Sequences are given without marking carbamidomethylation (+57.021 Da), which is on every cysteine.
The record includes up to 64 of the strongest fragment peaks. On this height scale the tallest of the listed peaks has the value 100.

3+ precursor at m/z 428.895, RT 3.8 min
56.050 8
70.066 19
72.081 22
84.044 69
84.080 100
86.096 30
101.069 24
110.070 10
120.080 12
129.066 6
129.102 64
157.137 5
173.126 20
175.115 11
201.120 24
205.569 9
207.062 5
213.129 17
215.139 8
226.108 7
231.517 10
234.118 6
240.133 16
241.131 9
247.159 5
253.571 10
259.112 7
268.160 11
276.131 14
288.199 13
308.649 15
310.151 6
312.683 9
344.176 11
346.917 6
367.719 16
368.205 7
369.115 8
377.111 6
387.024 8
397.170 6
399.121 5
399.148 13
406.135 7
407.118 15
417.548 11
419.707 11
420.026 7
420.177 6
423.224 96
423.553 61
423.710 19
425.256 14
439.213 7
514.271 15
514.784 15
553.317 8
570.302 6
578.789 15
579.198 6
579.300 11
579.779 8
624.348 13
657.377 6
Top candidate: KEFQQAQHLR (very strong)
Mods: none
Share of listed intensity explained: 36%
Cleavages seen: 7 of 9
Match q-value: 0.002
Observed mass: 1283.663 Da
Stretches of unproven order: F3-Q5
Fragment annotation:
84.080,imm(K-17)
84.044,imm(E-18)
86.096,imm(L/I)
101.069,imm(Q)
213.129,y3^2
240.133,b2-18
578.789,y9^2
514.271,y8^2
425.256,y3
288.199,y2
624.348,y5
120.080,imm(F)
175.115,y1
110.070,imm(H)
312.683,y5^2
553.317,y4

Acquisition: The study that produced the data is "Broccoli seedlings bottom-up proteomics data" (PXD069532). The origin of the sample is Brassica oleracea var. italica. Experimental condition: material: seedlings. The proteins underwent trypsin digestion. Instrument: 6550 iFunnel Q-TOF LC/MS (fragmentation by HCD).